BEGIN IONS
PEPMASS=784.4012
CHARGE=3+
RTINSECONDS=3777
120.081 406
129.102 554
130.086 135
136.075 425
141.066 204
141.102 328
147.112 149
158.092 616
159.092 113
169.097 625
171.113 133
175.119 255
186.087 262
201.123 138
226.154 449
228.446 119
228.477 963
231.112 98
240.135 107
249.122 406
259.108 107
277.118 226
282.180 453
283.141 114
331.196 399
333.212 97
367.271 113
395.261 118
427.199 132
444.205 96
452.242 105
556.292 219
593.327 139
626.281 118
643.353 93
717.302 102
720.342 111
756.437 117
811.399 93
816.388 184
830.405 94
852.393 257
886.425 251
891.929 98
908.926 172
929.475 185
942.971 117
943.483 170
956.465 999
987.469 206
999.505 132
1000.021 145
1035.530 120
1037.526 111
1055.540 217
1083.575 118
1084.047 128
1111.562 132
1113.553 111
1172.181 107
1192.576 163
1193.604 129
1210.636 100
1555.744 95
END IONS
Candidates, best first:
#1 NAPALISEYSLHVPSDQPTPKS, 0.90
Precursor error: +0.5 ppm; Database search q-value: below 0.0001; Source protein: Inositol 1,4,5-trisphosphate receptor-interacting protein (ITPRIP, Q8IWB1); Protein positions: 526-547; Order taken from the database: N1-A2, S7-E8, Y9-L11, P14-T19, P20-S22
Peak identities:
  136.08 immonium Y
  158.09 a2
  186.09 b2
  240.14 APA internal
  282.18 PAL internal
  283.14 b3
  331.20 y3
  395.26 PALI internal
  886.43 y16++
  942.97 y17++
  956.47 y9
  999.51 y18++
  1037.53 y10-H2O
  1055.54 y10
  1083.58 y20++
  1192.58 y11
  1555.74 y14

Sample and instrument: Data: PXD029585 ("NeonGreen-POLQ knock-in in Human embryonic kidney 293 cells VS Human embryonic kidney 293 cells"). This one is from Homo sapiens. Experimental condition: strain: HEK-293T; material: nuclear extract; extract: mNeonGreen-Trap immunoprecipitation. The proteins underwent trypsin digestion. The spectra come from Orbitrap Exploris 480, and fragmentation was by HCD.